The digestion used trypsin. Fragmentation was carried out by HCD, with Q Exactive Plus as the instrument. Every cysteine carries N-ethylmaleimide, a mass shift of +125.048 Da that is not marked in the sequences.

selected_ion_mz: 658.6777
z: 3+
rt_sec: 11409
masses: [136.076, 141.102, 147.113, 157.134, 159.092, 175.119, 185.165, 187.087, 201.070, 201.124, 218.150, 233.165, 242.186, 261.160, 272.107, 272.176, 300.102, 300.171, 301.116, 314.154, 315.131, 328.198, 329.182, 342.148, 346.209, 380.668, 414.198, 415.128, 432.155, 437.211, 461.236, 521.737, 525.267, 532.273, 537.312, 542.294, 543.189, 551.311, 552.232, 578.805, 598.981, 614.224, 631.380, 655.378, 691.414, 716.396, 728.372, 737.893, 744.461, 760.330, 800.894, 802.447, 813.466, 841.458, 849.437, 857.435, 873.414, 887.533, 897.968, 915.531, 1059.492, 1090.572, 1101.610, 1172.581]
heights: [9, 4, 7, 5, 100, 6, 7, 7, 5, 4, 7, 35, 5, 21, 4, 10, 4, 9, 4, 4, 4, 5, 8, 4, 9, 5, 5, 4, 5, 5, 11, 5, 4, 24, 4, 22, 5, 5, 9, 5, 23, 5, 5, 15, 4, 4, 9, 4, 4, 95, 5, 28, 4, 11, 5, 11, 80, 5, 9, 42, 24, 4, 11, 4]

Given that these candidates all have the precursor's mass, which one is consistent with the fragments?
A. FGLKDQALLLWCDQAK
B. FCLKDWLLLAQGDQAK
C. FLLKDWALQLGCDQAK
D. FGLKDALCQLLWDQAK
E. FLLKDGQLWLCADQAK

Candidate E.

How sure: near certain, 99%
Annotation: Imm-W 159.092 | y6 760.330 | y7 873.414 | b8 915.531 | a2 233.165 | b7 802.447 | y8 1059.492 | y5 532.273 | b2 261.160 | b9 1101.610 | y4 461.236 | y14²⁺ 857.435 | int LW-CO 272.176 | int LW 300.171 | y3 346.209 | y3-NH3 329.182 | y1 147.113 | y2 218.150 | y7²⁺ 437.211 | y6²⁺ 380.668 | y8-NH3²⁺ 521.737 | int LK 242.186 | int CADQ 543.189 | b9²⁺ 551.311 | int DGQL 414.198 | y13²⁺ 800.894 | a8 887.533 | y3-H2O 328.198 | int ADQ 315.131 | int DGQ 301.116 | y2-NH3 201.124 | int CAD 415.128 | int LC-CO 314.154 | int CA-CO 272.107 | int CA 300.102 | y9 1172.581 | int LC 342.148